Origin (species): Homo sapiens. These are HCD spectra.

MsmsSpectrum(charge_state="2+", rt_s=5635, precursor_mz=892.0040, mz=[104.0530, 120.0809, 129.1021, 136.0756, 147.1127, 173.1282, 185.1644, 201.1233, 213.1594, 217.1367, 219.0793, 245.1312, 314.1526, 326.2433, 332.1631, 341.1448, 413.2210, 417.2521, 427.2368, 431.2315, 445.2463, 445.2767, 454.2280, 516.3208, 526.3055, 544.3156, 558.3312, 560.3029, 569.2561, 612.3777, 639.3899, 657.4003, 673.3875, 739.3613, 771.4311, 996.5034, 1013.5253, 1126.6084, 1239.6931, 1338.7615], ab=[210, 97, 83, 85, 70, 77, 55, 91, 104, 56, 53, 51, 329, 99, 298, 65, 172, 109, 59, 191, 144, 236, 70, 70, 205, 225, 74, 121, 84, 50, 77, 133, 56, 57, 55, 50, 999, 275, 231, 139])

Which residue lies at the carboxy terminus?
K = lysine.

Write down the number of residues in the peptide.
16 amino acid residues.

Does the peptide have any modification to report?
Modifications to report: none.

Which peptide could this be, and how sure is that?
LSMIVLLPNEIDGLQK
Conf.: secure
Alternatives: n/a

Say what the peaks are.
imm(M) at 104.05, y1-H2O at 129.10, y1 at 147.11, a2 at 173.13, int. IV-CO at 185.16, b2 at 201.12, int. IV at 213.16, int. MI-CO at 217.14, int. SM at 219.08, int. MI at 245.13, b3-H2O at 314.15, int. IVL at 326.24, b3 at 332.16, int. PNE at 341.14, a4 at 417.25, b4-H2O at 427.24, int. SMIV at 431.23, b4 at 445.25, y4 at 445.28, int. LPNE at 454.23, a5 at 516.32, b5-H2O at 526.31, b5 at 544.32, y5 at 560.30, int. PNEID at 569.26, b6-H2O at 639.39, b6 at 657.40, y6 at 673.39, y9-NH3 at 996.50, y9 at 1013.53, y10 at 1126.61, y11 at 1239.69, y12 at 1338.76

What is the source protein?
Serpin B3 (SERPINB3, P29508), residues 241 to 256 (not unique: other genes encoding it, 1).

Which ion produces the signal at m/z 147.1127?
The ion observed at m/z 147.1127 is y1. It represents the last residue (K), charge 1+.

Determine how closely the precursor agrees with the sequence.
The theoretical value, m/z 892.0053, yields a relative error of -1.5 ppm.

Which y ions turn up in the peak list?
y1, y4, y5, y6, y9, y10, y11 and y12.